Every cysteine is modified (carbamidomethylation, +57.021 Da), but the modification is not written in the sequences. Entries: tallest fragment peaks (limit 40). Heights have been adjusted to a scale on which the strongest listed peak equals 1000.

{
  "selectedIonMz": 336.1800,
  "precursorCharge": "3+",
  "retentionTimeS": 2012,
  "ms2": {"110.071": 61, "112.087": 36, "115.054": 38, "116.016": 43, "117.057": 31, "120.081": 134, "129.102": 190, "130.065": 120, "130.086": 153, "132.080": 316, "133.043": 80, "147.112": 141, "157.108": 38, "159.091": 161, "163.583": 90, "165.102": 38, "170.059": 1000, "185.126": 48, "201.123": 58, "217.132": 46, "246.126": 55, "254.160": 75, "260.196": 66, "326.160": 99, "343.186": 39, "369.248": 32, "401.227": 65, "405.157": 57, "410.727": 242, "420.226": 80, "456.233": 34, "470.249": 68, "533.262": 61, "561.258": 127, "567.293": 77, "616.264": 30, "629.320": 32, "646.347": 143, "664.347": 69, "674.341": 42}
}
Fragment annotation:
147.112: y_1+
260.196: y_2+
420.226: y_3+
567.293: y_4+
664.347: y_5+
410.727: y_6++
343.186: b_2+
129.102: y_1-H2O+
130.086: y_1-NH3+
326.160: b_2-NH3+
163.583: b_2-NH3++
401.227: internal RPF
405.157: internal PFC
561.258: internal RPFC
112.087: R-NH3 immonium
120.081: F immonium
133.043: C(cam) immonium
159.091: W immonium
Candidate: WRPFCLK
How sure: 0.99
Also possible: nothing close
Modifications: only the fixed ones
Elemental formula: C48H71N13O9S
Monoisotopic mass: 1005.5218 Da
Error: -3.6 ppm
Explained intensity: 44%
Bonds covered: 6 of 6
Protein's organism: Homo sapiens
Stretches of unproven order: none

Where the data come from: Material from Homo sapiens was analysed. The digest was prepared with trypsin. Fragmentation by HCD.